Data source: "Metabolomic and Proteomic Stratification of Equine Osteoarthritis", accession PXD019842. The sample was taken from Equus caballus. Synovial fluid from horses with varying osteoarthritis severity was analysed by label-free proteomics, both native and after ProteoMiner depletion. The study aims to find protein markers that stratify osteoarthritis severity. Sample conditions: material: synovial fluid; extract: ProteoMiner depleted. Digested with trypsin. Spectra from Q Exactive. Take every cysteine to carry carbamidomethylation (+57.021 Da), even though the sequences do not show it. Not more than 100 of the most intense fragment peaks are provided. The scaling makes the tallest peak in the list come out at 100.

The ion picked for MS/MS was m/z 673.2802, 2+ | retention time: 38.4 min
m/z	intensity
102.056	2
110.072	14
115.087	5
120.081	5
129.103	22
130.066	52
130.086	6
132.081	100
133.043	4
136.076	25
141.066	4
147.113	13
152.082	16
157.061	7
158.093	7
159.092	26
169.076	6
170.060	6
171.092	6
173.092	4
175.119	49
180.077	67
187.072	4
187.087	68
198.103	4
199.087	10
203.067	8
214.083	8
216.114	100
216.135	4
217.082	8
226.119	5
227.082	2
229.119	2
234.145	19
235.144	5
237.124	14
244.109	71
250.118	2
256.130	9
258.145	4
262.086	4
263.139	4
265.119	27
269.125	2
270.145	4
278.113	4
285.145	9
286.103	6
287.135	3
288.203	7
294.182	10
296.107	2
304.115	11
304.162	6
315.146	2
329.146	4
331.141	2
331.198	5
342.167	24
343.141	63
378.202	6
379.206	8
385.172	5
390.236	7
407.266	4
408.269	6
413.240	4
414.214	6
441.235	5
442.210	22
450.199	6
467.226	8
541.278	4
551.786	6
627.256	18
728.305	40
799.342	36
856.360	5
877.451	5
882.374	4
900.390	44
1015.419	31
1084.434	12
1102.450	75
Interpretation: GWSDTATCYER
Posterior probability: 99%
Mods: only the fixed ones
Share of listed intensity explained: 45%
Cleavages seen: 9 of 10
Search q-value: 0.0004
Peptide ends: one end was not made by the enzyme
Order not fixed by the main ion series: G1-W2
Peak labels: immonium E 102.056, immonium C(cam) 133.043, immonium Y 136.076, y1-17 158.093, immonium W 159.092, internal TA 173.092, y1 175.119, internal SD 203.067, a2 216.114, internal DT 217.082, b2 244.109, internal TC 262.086, internal SDT-18 286.103, y2-17 287.135, internal SDT 304.115, y2 304.162, b3 331.141, y3-17 450.199, y3 467.226, y4 627.256, y5 728.305, y6 799.342, y7-18 882.374, y7 900.390, y8 1015.419, y9-18 1084.434, y9 1102.450